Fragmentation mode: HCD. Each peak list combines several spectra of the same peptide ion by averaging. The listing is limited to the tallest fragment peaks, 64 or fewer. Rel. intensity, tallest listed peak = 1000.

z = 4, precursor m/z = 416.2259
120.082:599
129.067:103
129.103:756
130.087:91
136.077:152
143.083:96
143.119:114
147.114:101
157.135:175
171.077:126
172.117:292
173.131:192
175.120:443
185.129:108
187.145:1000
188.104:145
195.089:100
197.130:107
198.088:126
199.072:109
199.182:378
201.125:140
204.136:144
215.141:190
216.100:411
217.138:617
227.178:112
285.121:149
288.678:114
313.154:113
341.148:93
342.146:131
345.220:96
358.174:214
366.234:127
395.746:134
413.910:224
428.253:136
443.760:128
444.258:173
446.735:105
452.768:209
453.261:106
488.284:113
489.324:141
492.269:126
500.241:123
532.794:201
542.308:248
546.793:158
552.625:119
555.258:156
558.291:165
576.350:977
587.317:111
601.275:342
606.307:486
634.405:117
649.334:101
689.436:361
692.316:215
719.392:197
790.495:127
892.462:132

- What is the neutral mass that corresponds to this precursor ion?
  First m/z − 1.00728, then × 4: 1660.874 Da.

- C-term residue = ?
  R, arginine.

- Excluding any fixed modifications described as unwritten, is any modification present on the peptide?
  None to report.

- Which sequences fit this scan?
  1. TNAALDTANTISSVKR	0.99

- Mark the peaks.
  y1+: 175.120
a2+: 188.104
b2-H2O+: 198.088
b2-NH3+: 199.072
b2+: 216.100
y5++: 288.678
b4-NH3+: 341.148
y6++: 345.220
b4+: 358.174
y7++: 395.746
y8-H2O++: 443.760
y8-NH3++: 444.258
y8++: 452.768
y9++: 488.284
y4+: 489.324
y5+: 576.350
y11-H2O++: 587.317
y6+: 689.436
y7+: 790.495

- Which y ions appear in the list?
  y1, y4, y5, y6, y7, y8 and y9.

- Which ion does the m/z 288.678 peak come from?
  The m/z 288.678 peak is y5++, meaning the last 5 residues (SSVKR), charge 2+.